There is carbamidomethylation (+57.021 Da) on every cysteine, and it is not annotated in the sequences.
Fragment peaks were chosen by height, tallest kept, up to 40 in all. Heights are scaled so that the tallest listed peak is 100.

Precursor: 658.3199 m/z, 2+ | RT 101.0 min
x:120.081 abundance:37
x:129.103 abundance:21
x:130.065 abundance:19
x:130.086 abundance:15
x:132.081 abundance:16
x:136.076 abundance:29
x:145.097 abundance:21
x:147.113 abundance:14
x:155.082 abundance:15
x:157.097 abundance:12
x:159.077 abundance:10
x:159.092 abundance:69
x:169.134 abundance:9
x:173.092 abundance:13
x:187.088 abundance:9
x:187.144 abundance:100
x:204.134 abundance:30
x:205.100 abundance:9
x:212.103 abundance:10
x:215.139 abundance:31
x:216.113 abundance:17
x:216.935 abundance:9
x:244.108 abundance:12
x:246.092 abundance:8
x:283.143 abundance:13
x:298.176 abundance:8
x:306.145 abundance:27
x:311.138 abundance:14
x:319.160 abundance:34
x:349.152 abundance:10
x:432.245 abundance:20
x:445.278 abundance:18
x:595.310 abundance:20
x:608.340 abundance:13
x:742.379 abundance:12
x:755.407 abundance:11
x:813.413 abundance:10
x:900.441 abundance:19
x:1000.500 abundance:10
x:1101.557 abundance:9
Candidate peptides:
1) ATGWSAFYIDGK - 99%
Elemental formula: C62H86N14O18; Monoisotopic mass: 1314.6245 Da; Share of listed intensity explained: 62%; Bonds covered: 9 of 11; Protein: DNA topoisomerase 1 (topA, B4EW25); Residues: 848-859; Taxon: Proteus mirabilis; Measured neutral mass: 1314.625 Da
Peak labels:
ion	m/z
imm F	120.08
y1-H2O	129.10
y1-NH3	130.09
imm Y	136.08
a2	145.10
y1	147.11
b2-H2O	155.08
int. TG	159.08
imm W	159.09
b2	173.09
y2	204.13
b3-H2O	212.10
int. GW-CO	216.11
int. GW	244.11
int. FY-CO	283.14
int. SAF	306.15
int. FY	311.14
y3	319.16
y4	432.25
y5	595.31
y6	742.38
y7	813.41
y8	900.44

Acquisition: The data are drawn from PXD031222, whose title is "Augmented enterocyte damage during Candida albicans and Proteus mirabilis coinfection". Species listed for the study: Candida albicans and Proteus mirabilis HI4320. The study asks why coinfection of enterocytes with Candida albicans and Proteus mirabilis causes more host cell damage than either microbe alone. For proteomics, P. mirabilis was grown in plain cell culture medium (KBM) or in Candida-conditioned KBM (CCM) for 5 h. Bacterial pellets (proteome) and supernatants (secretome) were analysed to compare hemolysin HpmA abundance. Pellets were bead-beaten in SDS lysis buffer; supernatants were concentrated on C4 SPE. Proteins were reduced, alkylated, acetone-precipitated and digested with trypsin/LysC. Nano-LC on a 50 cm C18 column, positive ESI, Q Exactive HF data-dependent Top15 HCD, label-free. Proteins were cut into peptides with trypsin. The measurements were made on Q Exactive HF.